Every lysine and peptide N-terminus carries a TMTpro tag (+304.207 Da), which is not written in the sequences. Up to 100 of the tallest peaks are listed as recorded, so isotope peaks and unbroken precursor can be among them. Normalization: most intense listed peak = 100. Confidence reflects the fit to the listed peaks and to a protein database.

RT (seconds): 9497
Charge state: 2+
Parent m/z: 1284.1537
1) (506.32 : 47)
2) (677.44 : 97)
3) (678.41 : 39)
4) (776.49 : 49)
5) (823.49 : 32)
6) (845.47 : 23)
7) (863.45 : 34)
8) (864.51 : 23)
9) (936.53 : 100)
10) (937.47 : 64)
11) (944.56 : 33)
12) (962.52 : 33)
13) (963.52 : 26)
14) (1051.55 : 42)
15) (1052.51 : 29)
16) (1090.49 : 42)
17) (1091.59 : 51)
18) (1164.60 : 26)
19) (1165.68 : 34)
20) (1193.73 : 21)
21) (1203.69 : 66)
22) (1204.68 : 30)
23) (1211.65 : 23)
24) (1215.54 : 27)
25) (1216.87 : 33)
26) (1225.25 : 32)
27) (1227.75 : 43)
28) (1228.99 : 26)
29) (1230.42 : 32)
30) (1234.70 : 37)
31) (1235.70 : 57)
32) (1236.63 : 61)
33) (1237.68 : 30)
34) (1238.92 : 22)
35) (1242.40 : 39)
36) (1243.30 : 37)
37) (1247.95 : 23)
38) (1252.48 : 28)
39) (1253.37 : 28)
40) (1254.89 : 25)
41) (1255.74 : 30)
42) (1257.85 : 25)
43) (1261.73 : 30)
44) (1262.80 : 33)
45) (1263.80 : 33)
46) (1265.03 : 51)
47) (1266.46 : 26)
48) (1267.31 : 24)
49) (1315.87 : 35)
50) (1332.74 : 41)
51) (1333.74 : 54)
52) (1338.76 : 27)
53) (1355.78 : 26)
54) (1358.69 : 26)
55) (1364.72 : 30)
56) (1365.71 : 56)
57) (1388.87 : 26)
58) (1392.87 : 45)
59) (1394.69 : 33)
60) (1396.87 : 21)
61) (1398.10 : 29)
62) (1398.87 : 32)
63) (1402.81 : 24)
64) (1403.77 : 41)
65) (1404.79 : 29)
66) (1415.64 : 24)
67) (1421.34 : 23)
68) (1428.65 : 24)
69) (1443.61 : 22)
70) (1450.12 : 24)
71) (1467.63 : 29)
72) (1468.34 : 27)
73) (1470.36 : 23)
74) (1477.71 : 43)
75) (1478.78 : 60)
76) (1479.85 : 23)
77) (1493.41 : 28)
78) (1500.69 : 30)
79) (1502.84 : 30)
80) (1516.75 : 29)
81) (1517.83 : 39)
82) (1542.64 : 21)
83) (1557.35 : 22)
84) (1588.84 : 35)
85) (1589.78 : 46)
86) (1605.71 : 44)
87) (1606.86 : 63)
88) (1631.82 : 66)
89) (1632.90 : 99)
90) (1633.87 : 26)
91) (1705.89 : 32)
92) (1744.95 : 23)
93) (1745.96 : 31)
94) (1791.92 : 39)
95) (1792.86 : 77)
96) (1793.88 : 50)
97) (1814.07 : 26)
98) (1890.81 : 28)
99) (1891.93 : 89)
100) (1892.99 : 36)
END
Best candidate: QEDVSVQLEALDIMADMLSR
Confidence: confident, 99%
Elemental formula: C102[13C]7H184N26[15N]2O38S2 | Calculated mass: 2566.2943 Da | Error: -0.6 ppm | Backbone bonds with an ion: 12 of 19 | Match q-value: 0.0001 | Neutral mass: 2566.293 Da | Order not shown by the fragments: Q1-D3, M14-D16, M17-R20
Assigned peaks: y_8 (936.53), b_3 (677.44), b_8 (1203.69), b_12 (1631.82), y_8 isotope (937.47), y_11 (1235.70), b_4 (776.49), y_4 (506.32), y_14 (1605.71), y_13 (1477.71), y_9 (1051.55), b_7 (1090.49), b_10 (1403.77), b_9 (1332.74), y_16 (1791.92), b_3 isotope (678.41), b_5 (863.45), b_6 (962.52), b_6-H2O (944.56), y_7 (823.49), y_12 (1364.72), b_8 isotope (1204.68), b_11 (1516.75), b_10 isotope (1404.79), y_9 isotope (1052.51), y_10 (1164.60), b_6 isotope (963.52), b_5-H2O (845.47), b_5 isotope (864.51), b_13 (1744.95)

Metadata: Material from Homo sapiens was analysed. Trypsin digestion with RapiGest, TMTpro 16plex labelling, C18 SPE, Accucore150 column 180 min gradient, Orbitrap Fusion Lumos, MS3 TMT with real-time search. Sample conditions: strain: HEK293T; material: cultured cells; extract: AHA-labelled newly synthesized proteins, streptavidin enrichment. The proteins underwent trypsin digestion. Fragment spectra were generated by CID and measured on Orbitrap Fusion Lumos. Fragment m/z values are accurate only to about 0.5.